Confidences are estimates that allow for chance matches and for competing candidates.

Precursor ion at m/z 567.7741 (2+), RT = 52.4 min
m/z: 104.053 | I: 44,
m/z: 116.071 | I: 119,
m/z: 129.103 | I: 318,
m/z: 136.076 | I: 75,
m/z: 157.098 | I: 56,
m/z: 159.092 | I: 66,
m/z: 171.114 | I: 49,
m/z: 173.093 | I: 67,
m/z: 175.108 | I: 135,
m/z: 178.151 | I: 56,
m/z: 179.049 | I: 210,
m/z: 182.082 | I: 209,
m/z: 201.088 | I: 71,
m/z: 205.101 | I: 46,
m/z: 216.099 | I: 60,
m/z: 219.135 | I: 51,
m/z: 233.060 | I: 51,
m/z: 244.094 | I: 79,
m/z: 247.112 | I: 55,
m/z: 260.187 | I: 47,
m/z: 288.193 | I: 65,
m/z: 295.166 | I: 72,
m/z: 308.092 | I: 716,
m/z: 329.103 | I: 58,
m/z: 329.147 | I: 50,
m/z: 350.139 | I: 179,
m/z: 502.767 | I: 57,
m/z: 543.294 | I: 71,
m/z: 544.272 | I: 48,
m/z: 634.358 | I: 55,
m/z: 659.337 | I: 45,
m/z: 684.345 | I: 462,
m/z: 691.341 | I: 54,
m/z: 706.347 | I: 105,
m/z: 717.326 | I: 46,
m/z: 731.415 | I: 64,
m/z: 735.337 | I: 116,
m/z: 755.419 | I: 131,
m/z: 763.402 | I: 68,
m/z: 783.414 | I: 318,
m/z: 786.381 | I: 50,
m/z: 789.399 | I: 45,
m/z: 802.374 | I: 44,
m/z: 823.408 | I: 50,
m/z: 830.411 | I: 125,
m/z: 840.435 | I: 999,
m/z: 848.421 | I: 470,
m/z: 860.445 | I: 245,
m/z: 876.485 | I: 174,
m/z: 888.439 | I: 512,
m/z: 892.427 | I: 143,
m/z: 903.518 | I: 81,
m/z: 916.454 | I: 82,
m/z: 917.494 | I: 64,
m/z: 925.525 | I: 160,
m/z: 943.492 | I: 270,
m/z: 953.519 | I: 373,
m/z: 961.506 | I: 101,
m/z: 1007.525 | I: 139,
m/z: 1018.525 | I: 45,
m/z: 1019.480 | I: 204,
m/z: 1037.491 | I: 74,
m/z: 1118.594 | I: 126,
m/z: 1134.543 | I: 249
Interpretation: AEQFKFHMP - 0.90
Modified residues: none
Mass error: +0.7 ppm
Share of listed intensity explained: 18%
Bonds covered: 5 of 8
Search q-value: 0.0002
Species: Homo sapiens
Measured neutral mass: 1133.534 Da
Order not shown by the fragments: A1-E2, K5-H7
Annotated peaks: 104.053 -> imm M, 116.071 -> y1+, 173.093 -> a2+, 201.088 -> b2+, 247.112 -> y2+, 329.147 -> b3+, 659.337 -> y5+, 860.445 -> a7+, 888.439 -> b7+, 1019.480 -> b8+, 1134.543 -> p+

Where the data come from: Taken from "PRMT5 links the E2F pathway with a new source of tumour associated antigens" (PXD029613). Organism of origin: Homo sapiens. Experimental condition: strain: HCT116; material: colon cancer cells. These are peptides measured without any protease digest. MS used: Orbitrap Fusion Lumos.